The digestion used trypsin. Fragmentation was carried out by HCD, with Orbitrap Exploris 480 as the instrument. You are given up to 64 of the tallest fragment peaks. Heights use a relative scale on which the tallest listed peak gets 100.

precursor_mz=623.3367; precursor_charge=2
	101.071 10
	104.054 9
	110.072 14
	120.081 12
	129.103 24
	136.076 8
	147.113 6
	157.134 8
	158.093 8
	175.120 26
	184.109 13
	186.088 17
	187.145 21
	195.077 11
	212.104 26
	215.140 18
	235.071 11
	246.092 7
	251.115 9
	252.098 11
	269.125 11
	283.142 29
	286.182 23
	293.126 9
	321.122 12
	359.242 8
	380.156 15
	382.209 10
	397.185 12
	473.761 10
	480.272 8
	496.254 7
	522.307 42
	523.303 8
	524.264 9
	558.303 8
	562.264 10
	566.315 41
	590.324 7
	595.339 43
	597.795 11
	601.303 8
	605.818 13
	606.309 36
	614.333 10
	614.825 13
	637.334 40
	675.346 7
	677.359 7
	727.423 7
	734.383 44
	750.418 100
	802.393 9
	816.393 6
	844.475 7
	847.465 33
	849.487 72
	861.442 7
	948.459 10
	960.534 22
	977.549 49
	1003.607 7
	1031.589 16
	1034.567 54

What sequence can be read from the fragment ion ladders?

Precursor m/z = 623.3367, charge = 2+, neutral mass = 1244.659 Da.

y ladder from the C-terminus, baseline water + proton = 19.018:
y1 175.120: +156.102 = R
y3 359.242: +184.122 = a gap consistent with A + L/I
y4 522.307: +163.065 = Y
y5 637.334: +115.027 = D
y6 750.418: +113.084 = L/I
y7 849.487: +99.069 = V
y8 977.549: +128.062 = Q
y9 1034.567: +57.018 = G
MH+ minus the last y ion: 211.10 = a gap consistent with N + P

Starting from a proton (1.007), the b series reads from the N-terminus:
b2 212.104: +211.097 = a gap consistent with N + P
b3 269.125: +57.021 = G
b4 397.185: +128.060 = Q
b5 496.254: +99.069 = V

The steps fix <211.097>GQVLDY<184.122>R, where a mass stands for residues that they leave open. Leu and Ile weigh the same, so both are written L.

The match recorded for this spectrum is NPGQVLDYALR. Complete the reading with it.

NP weighs 211.096, for the gap of 211.097.
AL weighs 184.121, for the gap of 184.122.
Peptide mass: 1244.651 Da (calculated).

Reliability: confident
Assignments: 101.071 -> imm. Q, 136.076 -> imm. Y, 158.093 -> y1-NH3, 175.120 -> y1, 184.109 -> a2, 186.088 -> internal GQ, 195.077 -> b2-NH3, 212.104 -> b2, 251.115 -> b3-H2O, 252.098 -> b3-NH3, 269.125 -> b3, 283.142 -> internal PGQ, 359.242 -> y3, 380.156 -> b4-NH3, 382.209 -> internal PGQV, 397.185 -> b4, 480.272 -> y8-H2O++, 496.254 -> b5, 522.307 -> y4, 566.315 -> y10++, 614.333 -> prec-H2O++, 614.825 -> prec-NH3++, 637.334 -> y5, 750.418 -> y6, 849.487 -> y7, 977.549 -> y8, 1034.567 -> y9
Apparently also in the isolation window: TLAILGSTGSIGR (2+, m/z 623.37): 215.140 -> b2, 677.359 -> y7, 734.383 -> y8, 847.465 -> y9, 1031.589 -> y11